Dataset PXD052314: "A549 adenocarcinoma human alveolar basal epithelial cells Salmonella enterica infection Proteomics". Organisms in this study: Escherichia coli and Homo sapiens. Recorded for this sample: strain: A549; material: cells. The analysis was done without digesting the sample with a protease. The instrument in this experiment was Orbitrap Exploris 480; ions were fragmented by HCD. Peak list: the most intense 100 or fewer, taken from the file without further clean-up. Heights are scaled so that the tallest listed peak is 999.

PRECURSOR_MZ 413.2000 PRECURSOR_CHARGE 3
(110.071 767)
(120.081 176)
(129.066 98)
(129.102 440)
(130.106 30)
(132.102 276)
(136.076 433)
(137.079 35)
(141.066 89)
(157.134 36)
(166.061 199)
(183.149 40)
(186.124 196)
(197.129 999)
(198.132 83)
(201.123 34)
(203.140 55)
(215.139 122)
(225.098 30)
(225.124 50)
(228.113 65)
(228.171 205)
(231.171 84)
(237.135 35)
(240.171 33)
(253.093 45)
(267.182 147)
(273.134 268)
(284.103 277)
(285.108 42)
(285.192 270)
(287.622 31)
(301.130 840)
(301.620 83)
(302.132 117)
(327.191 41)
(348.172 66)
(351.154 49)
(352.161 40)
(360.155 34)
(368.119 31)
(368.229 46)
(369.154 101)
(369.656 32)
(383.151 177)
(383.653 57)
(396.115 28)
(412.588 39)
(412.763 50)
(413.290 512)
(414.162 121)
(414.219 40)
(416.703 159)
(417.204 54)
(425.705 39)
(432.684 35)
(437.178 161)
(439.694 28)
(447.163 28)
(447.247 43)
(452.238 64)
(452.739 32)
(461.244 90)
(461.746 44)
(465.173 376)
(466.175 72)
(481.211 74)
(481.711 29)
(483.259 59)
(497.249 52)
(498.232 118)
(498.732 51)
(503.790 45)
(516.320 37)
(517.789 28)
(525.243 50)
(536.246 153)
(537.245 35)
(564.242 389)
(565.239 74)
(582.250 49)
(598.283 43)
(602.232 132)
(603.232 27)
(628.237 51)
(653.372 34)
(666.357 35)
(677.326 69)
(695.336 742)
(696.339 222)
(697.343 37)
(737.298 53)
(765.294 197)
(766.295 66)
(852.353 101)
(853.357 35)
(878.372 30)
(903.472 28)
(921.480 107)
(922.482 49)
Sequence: ELYHPDDHVL (prob. 99%)
Modifications: none | Chemical formula: C56H80N14O18 | Monoisotopic mass: 1236.5775 Da | Matched intensity: 36% | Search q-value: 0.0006 | Observed mass: 1236.578 Da | Residues whose order the peaks leave open: E1-L2
Fragment assignments: 110.071 = Imm-H; 132.102 = y1; 136.076 = Imm-Y; 137.079 = Imm-Y+i; 215.139 = a2; 225.124 = b2-H2O; 231.171 = y2; 348.172 = y6^2; 352.161 = internal-DHV; 368.119 = internal-DDH; 368.229 = y3; 416.703 = y7^2; 417.204 = y7^2+i; 465.173 = internal-HPDD; 466.175 = internal-HPDD+i; 483.259 = y4; 498.232 = y8^2; 498.732 = y8^2+i; 525.243 = b4-H2O; 564.242 = internal-PDDHV; 598.283 = y5; 677.326 = y6-H2O; 695.336 = y6; 696.339 = y6+i; 697.343 = y6+2i; 852.353 = b7-H2O; 853.357 = b7-H2O+i